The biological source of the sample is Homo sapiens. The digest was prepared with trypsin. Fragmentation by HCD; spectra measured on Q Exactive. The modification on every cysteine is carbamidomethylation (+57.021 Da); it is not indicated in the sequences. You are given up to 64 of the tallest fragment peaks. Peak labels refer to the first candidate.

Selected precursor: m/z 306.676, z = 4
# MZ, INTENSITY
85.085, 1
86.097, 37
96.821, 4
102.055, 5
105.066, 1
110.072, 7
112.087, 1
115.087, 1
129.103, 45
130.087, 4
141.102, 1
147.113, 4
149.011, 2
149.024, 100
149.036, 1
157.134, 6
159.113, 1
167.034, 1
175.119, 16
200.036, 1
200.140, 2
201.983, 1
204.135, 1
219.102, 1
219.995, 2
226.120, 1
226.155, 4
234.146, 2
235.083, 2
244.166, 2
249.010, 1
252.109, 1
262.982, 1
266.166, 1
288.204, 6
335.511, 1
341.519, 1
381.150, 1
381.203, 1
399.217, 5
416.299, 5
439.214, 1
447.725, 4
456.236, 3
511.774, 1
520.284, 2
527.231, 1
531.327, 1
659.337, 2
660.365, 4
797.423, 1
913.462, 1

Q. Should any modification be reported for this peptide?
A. No reportable modification.

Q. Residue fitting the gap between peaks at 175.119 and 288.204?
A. The spacing of 113.085 matches leucine or isoleucine (L/I), whose residue mass is 113.084.

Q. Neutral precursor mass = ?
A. 1222.675 Da, the result of (m/z minus 1.00728) times 4.

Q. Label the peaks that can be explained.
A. 175.119 y_1 +R | 288.204 y_2 +I | 416.299 y_3 +K | 531.327 y_4 +D | 266.166 y_4^2 | 660.365 y_5 +E | 797.423 y_6 +H | 399.217 y_6^2 | 456.236 y_7^2 +N | 520.284 y_8^2 +K | 200.140 y_3-NH3^2 | 447.725 y_7-NH3^2 | 511.774 y_8-NH3^2 | 157.134 a_2 | 381.150 internal NHE | 86.097 L/I immonium | 102.055 E immonium | 110.072 H immonium | 112.087 R-NH3 immonium

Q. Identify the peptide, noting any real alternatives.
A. ALKNHEDKIR
Confidence: 99%

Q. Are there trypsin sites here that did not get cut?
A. missed=2; after K3 and K8.

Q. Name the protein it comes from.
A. EH domain-containing protein 1 (EHD1, Q9H4M9), residues 206 to 215.